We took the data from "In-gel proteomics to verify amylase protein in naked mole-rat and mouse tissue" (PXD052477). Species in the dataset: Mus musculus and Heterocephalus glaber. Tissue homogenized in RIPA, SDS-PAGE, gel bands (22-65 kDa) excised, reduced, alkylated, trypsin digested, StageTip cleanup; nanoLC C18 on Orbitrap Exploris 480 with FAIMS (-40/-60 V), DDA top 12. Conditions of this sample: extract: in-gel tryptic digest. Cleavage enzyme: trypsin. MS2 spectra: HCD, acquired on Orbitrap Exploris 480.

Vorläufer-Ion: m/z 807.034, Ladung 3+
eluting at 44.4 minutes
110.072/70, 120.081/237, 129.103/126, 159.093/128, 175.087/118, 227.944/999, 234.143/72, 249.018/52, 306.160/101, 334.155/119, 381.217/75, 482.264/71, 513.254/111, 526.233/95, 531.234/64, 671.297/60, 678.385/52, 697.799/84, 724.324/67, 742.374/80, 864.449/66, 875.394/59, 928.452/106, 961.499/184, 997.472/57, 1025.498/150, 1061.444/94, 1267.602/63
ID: FWAHEHWGLDDPADLM[+15.9949]TFSK, fairly high, 90%
Backbone bonds with an ion: 9 of 19
Measured neutral mass: 2418.080 Da
Matched peaks:
110.072/70 immonium H, 120.081/237 immonium F, 129.103/126 y1-H2O, 159.093/128 immonium W, 175.087/118 ?, 227.944/999 ?, 234.143/72 y2, 249.018/52 ?, 306.160/101 a2, 334.155/119 b2, 381.217/75 y3, 482.264/71 y4, 513.254/111 y9 2+, 526.233/95 b8 2+, 531.234/64 ?, 671.297/60 b5, 678.385/52 y6-CH4SO, 697.799/84 b11 2+, 724.324/67 ?, 742.374/80 y6, 864.449/66 y8-CH4SO, 875.394/59 ?, 928.452/106 y8, 961.499/184 y9-CH4SO, 997.472/57 ?, 1025.498/150 y9, 1061.444/94 ?, 1267.602/63 ?